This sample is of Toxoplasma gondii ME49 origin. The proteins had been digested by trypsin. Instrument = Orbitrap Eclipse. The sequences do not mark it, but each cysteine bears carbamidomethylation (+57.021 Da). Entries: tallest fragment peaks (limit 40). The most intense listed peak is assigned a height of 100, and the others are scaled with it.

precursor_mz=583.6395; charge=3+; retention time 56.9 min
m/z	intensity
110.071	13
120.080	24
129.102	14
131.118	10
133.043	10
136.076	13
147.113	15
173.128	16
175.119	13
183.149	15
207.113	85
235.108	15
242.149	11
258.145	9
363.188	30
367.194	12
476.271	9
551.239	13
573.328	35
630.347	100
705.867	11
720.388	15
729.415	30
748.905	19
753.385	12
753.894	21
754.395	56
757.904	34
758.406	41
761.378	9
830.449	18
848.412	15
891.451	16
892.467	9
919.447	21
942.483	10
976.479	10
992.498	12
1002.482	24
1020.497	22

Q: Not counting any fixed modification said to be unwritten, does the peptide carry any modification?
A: The answer is no.

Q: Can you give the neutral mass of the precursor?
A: 1747.897 Da, i.e. (m/z − 1.00728) × 3.

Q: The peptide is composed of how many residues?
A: Length: 16 residues.

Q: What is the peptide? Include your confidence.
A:
1) SFCRPLSATVGPLSEK (99%)

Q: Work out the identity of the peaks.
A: {"y1": 147.113, "y3": 363.188, "y4": 476.271, "y5": 573.328, "y6": 630.347, "y7": 729.415, "y14++": 757.904, "b2": 235.108, "b4": 551.239, "b6": 761.378, "b7": 848.412, "b8": 919.447, "b9": 1020.497, "y1-H2O": 129.102, "y2-H2O": 258.145, "y14-H2O++": 748.905, "b9-H2O": 1002.482, "a2": 207.113, "a8": 891.451, "a9": 992.498, "imm(F)": 120.080, "imm(C(cam))": 133.043, "y14++ isotope": 758.406}

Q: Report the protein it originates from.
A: Suppressor of forked domain-containing protein (TGME49_230010, S8GB64), residues 288 to 303.

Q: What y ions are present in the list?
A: y1, y3, y4, y5, y6, y7 and y14.